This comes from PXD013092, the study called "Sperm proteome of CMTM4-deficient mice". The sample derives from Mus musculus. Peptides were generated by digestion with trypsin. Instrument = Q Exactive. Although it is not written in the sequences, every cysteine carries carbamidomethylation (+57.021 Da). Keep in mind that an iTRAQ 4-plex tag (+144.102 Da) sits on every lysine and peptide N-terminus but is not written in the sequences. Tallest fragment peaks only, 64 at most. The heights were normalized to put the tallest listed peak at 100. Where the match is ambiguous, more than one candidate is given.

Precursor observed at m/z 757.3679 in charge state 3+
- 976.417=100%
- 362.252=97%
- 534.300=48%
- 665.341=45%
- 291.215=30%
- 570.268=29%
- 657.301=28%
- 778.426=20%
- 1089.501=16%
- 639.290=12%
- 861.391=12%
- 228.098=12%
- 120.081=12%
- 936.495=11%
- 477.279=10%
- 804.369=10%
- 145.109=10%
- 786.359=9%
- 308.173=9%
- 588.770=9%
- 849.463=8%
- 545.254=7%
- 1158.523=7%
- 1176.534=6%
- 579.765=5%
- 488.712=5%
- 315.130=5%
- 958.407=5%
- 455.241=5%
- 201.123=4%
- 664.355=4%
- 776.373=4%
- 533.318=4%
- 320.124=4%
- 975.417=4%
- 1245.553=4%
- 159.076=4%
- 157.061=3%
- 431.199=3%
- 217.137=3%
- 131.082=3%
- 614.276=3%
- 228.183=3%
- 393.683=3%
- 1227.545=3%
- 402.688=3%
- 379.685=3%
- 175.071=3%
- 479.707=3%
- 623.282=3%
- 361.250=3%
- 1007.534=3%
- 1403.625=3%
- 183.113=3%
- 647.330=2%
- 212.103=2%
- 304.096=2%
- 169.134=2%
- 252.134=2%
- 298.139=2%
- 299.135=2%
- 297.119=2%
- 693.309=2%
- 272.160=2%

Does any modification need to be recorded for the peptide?
Yes, it is modified: deamidation on N17.

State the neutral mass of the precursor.
Mass (neutral) 2269.082 Da, computed as (m/z − 1.00728) × 3.

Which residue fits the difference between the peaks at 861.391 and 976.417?
Gap of 115.026 observed, consistent with residue mass 115.027 for aspartate (D).

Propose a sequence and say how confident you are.
YFDSFGDLSSASAIMGN[Deamidated]AK
Confidence: 0.99
Runners-up: none

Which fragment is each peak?
976.417 b7, 362.252 y2, 534.300 y4, 665.341 y5, 291.215 y1, 570.268 b3, 657.301 b4, 778.426 y6, 1089.501 b8, 639.290 b4-18, 861.391 b6, 120.081 imm(F), 936.495 y8, 477.279 y3, 804.369 b5, 145.109 tag ion, 786.359 b5-18, 308.173 b1, 849.463 y7, 1158.523 b9-18, 1176.534 b9, 958.407 b7-18, 455.241 b2, 201.123 internal LS, 776.373 a5, 320.124 internal FGD, 1245.553 b10-18, 159.076 internal SA, 157.061 internal SS-18, 131.082 internal SA-28, 175.071 internal SS, 1007.534 y9, 1403.625 b12-18, 183.113 internal LS-18, 304.096 internal MGN[Deamidated], 272.160 internal SAI

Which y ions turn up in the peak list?
y1, y2, y3, y4, y5, y6, y7, y8 and y9.

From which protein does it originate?
Hemoglobin subunit beta-1 (Hbb-b1, P02088), residues 42 to 60 (shared; other genes: 3).

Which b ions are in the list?
b1, b2, b3, b4, b5, b6, b7, b8 and b9.

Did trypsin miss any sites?
Zero.